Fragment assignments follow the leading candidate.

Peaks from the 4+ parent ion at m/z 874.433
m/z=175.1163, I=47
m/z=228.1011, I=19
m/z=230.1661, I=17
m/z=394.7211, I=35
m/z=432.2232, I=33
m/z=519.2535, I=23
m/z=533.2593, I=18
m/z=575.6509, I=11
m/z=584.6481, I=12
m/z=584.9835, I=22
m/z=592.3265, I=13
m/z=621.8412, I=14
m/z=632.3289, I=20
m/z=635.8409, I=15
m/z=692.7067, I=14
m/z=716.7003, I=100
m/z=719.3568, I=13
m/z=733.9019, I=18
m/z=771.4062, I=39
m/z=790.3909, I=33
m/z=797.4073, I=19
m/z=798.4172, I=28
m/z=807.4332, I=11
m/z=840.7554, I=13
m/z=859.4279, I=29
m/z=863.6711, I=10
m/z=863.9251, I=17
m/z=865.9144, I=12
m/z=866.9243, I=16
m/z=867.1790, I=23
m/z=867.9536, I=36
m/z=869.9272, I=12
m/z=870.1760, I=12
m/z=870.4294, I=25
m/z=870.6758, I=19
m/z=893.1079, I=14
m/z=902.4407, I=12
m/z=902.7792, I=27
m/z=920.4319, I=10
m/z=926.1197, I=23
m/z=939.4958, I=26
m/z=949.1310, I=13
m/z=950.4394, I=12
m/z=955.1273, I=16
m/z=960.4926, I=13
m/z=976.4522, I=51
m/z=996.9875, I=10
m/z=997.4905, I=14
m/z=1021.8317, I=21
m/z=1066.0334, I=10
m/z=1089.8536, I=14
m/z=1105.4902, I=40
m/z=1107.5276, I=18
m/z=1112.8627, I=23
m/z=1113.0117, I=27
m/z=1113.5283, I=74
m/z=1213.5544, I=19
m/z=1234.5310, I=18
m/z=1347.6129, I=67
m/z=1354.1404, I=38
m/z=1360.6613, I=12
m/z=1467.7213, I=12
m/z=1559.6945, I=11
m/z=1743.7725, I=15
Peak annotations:
175.1163: y1
533.2593: y4
632.3289: y5
719.3568: y6
790.3909: y7
976.4522: y9
1105.4902: y10
1234.5310: y11
1347.6129: y12
1559.6945: y14
1743.7725: y16
950.4394: y17^2+
1113.0117: y20^2+
1213.5544: y22^2+
1354.1404: y25^2+
955.1273: y26^3+
1021.8317: y28^3+
432.2232: b2
519.2535: b3
394.7211: b5^2+
592.3265: b9^2+
635.8409: b10^2+
733.9019: b12^2+
798.4172: b13^2+
584.6481: b14^3+
716.7003: b18^3+
797.4073: b20^3+
859.4279: b22^3+
902.4407: b23^3+
926.1197: b24^3+
1107.5276: b29^3+
771.4062: b5-17
939.4958: b7-17
867.9536: b14-17^2+
1066.0334: b18-17^2+
869.9272: precursor-18^4+
870.1760: precursor-17^4+
230.1661: cleaved tag
584.9835: b14^3+ isotope
870.4294: precursor-17^4+ isotope
870.6758: precursor-17^4+ 2nd isotope
902.7792: b23^3+ isotope
First choice: [+229.1629]-SDSLRPALNSPVERPSPDLEEGEASVQTER, probability 0.99
Mods: a TMT 6/10/11-plex tag on the N-terminus | Chemical formula: C143[13C]4H241N42[15N]O55 | Theoretical neutral mass: 3493.7488 Da | Bonds covered: 21 of 29 | Protein: E3 ubiquitin-protein ligase AMFR (Amfr, Q9R049) | Position in protein: 507-536 | Organism: Mus musculus | Neutral mass: 3493.703 Da | Order not fixed by the main ion series: S1-D2, P6-L8, P11-V12, P15-S16, P17-D18, Q27-E29

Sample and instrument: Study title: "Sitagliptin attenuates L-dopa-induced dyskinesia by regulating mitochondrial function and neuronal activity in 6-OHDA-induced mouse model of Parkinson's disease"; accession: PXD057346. Sample species: Mus musculus. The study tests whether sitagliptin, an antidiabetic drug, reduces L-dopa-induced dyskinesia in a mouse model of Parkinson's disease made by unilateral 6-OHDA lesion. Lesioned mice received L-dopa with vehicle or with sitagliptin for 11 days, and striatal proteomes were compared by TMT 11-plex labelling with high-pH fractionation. Recorded for this sample: run type: fraction series; material: striatum; mixed conditions: vehicle + L-dopa and sitagliptin + L-dopa; fraction: fraction 03. Proteolysis was carried out with trypsin. Acquired on Orbitrap Exploris 240 with HCD.